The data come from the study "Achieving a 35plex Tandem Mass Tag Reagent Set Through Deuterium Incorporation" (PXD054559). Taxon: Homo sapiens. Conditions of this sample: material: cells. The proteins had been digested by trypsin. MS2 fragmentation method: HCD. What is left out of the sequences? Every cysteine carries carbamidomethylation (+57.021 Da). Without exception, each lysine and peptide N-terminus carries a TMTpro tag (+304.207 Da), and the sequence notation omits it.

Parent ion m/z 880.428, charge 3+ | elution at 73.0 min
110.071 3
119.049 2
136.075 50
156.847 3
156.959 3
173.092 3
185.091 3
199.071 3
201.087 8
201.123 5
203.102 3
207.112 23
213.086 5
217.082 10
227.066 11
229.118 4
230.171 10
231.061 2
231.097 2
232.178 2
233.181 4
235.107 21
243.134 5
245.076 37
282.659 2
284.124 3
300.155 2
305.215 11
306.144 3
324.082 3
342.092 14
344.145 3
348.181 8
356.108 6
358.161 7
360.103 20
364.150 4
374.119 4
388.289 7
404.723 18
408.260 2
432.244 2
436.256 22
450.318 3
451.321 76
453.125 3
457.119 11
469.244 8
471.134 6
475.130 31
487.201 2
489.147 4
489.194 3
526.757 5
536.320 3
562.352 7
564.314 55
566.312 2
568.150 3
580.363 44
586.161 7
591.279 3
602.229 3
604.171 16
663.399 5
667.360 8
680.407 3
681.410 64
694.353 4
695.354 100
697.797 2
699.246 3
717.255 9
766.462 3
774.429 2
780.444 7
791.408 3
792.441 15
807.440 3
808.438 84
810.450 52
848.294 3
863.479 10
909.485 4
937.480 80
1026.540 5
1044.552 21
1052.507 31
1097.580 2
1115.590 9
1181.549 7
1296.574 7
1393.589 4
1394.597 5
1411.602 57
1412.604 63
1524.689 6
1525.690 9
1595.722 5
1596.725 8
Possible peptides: {"MQMLEDEDDLAYAETEK": "99%"}
Matched intensity: 87%
Species: Homo sapiens
Measured neutral mass: 2638.262 Da
Residues whose order the peaks leave open: Y12-A13
What each peak is: 136.08 -> imm(Y), 173.09 -> int. AE-CO, 201.09 -> int. AE, 201.12 -> int. DL-CO, 203.10 -> int. ET-CO, 207.11 -> int. AY-CO, 213.09 -> int. ET-H2O, 217.08 -> int. ED-CO, 227.07 -> int. ED-H2O, 229.12 -> int. DL, 231.06 -> int. DD, 231.10 -> int. ET, 235.11 -> int. AY, 243.13 -> int. LE, 245.08 -> int. ED, 300.16 -> int. DLA, 305.22 -> tag ion, 306.14 -> int. AYA, 342.09 -> int. DED-H2O, 344.15 -> int. DDL, 356.11 -> int. EDE-H2O, 358.16 -> int. LED, 360.10 -> int. DED, 364.15 -> int. YAE, 374.12 -> int. EDE, 408.26 -> a1, 432.24 -> y5-H2O++, 436.26 -> b1, 451.32 -> y1, 475.13 -> int. DEDD, 487.20 -> int. LEDE, 489.15 -> int. EDED, 536.32 -> a2, 562.35 -> y2-H2O, 564.31 -> b2, 580.36 -> y2, 663.40 -> y3-H2O, 667.36 -> a3, 681.41 -> y3, 695.35 -> b3, 780.44 -> a4, 791.41 -> b4-NH3, 792.44 -> y4-H2O, 808.44 -> b4, 810.45 -> y4, 863.48 -> y5-H2O, 909.49 -> a5, 937.48 -> b5, 1026.54 -> y6-H2O, 1044.55 -> y6, 1052.51 -> b6, 1097.58 -> y7-H2O, 1115.59 -> y7, 1181.55 -> b7, 1296.57 -> b8, 1393.59 -> b9-H2O, 1394.60 -> b9-H2O 13C, 1411.60 -> b9, 1412.60 -> b9 13C, 1524.69 -> b10, 1525.69 -> b10 13C, 1595.72 -> b11, 1596.73 -> b11 13C